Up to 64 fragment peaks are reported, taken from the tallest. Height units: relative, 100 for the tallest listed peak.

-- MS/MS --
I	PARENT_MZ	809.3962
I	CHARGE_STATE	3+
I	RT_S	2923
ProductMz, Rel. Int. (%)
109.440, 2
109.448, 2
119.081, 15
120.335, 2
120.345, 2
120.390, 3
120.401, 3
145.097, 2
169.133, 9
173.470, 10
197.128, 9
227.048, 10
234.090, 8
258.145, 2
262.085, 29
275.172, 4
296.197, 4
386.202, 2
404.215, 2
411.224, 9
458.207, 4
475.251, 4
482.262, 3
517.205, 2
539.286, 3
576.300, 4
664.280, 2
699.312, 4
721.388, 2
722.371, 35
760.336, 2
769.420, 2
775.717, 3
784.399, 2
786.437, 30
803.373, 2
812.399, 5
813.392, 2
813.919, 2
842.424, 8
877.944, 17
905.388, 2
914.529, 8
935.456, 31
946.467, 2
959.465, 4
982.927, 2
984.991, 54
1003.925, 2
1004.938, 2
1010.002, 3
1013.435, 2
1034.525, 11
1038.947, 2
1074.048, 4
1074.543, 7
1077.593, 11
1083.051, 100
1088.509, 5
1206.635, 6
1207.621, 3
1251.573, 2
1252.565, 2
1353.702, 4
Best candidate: TC[+57.0215]PVVDAGC[+57.0215]LFEYKPLTAEQK
Certainty: 99%
Formula: C107H168N26O34S2
Mass error: +0.4 ppm
Backbone bonds with an ion: 17 of 20
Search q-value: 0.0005
Organism: Schizosaccharomyces japonicus
Fragment assignments:
m/z 169.133: int. PV-CO
m/z 197.128: int. PV
m/z 234.090: a2
m/z 258.145: y2-NH3
m/z 262.085: b2
m/z 275.172: y2
m/z 296.197: int. PVV
m/z 386.202: y3-H2O
m/z 404.215: y3
m/z 411.224: int. PVVD
m/z 458.207: b4
m/z 475.251: y4
m/z 482.262: int. PVVDA
m/z 539.286: int. PVVDAG
m/z 576.300: y5
m/z 722.371: y19^3
m/z 775.717: y20^3
m/z 786.437: y7
m/z 813.919: y13^2
m/z 842.424: y14^2
m/z 877.944: y15^2
m/z 914.529: y8
m/z 935.456: y16^2
m/z 984.991: y17^2
m/z 1034.525: y18^2
m/z 1074.048: y19-H2O^2
m/z 1074.543: y19-NH3^2
m/z 1077.593: y9
m/z 1083.051: y19^2
m/z 1206.635: y10
m/z 1353.702: y11

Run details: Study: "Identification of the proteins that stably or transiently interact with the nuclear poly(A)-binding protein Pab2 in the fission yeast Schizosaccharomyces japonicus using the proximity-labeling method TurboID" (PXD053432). Organism(s): Schizosaccharomyces japonicus. Digestion: trypsin. Fragmentation was carried out by HCD, with Orbitrap Fusion as the instrument.